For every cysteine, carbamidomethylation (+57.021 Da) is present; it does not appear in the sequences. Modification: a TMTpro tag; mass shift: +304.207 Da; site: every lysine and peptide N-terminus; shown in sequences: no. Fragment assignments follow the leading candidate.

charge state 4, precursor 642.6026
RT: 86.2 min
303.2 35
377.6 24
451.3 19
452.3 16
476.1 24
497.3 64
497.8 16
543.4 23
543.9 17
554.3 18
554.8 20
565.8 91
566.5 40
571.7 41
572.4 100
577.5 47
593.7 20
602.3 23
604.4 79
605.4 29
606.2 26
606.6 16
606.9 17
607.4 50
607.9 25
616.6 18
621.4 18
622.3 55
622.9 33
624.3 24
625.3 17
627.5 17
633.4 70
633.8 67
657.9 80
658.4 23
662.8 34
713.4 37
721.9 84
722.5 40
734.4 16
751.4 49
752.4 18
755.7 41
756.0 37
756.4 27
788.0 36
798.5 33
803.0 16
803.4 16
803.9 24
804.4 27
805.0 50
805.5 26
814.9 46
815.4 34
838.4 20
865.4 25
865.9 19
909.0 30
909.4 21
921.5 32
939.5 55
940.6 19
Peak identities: y1 451.3; b3 607.4; y9²⁺ 622.3; b10²⁺ 662.8; y12²⁺ 805.0
Best hit: AACAPLAYAMNQVPLGSPK
Probability: 0.90
Competing matches: -
Calculated mass: 2566.3897 Da; Precursor error: -3.3 ppm; Intensity explained: 9%; Bond coverage: 4 of 18; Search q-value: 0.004; From protein: Lipoprotein (KY5_4670c, A0A291QDP4); Taxon: Streptomyces formicae; Observed mass: 2566.381 Da; Order taken from the database: A1-C3, A4-A7, Y8-M10, N11-P18

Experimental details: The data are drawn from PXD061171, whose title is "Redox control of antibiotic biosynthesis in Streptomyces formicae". Taxon: Streptomyces formicae. The protease used was trypsin. Acquired on Orbitrap Eclipse with CID. Low-resolution MS/MS; allow 0.5 m/z on fragment masses.